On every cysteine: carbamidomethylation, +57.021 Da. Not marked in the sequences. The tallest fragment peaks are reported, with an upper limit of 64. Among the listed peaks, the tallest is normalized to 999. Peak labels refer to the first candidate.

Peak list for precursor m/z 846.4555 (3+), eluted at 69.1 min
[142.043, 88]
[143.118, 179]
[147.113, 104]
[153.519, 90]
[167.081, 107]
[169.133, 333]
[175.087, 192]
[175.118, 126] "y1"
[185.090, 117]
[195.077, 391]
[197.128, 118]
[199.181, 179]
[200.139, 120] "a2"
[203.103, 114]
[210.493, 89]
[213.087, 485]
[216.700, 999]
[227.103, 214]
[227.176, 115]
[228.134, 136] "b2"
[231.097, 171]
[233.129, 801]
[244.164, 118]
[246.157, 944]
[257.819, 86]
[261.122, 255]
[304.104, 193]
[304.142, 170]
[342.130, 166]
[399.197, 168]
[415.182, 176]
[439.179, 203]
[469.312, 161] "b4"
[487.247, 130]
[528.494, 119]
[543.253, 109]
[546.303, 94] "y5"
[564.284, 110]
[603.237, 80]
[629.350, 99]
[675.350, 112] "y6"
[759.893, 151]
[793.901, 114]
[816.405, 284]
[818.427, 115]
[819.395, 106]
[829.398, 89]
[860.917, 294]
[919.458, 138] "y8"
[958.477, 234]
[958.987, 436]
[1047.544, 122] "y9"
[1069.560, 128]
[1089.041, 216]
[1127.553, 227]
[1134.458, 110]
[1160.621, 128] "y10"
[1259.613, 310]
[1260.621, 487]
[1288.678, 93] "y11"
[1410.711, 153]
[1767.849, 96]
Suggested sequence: INKIENISSLHQLQMLELGSNR
Confidence in the match: fairly confident
Alternative assignments: nothing close
Mods: none
Precursor mass error: +0.6 ppm
Intensity explained: 10%
Bonds covered: 9 of 21
Source protein: Protein phosphatase 1 regulatory subunit 7 (PPP1R7, Q3T0W4)
Measured neutral mass: 2536.345 Da
Order not shown by the fragments: I1-N2, K3-I4, E5-H11, M15-L16, L18-N21

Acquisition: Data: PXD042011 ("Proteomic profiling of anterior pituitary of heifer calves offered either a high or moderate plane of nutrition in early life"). Organism: Bos taurus. Sample details: material: anterior pituitary; time: 21 weeks of age. Protein cleavage by trypsin. Setup: Q Exactive HF, HCD.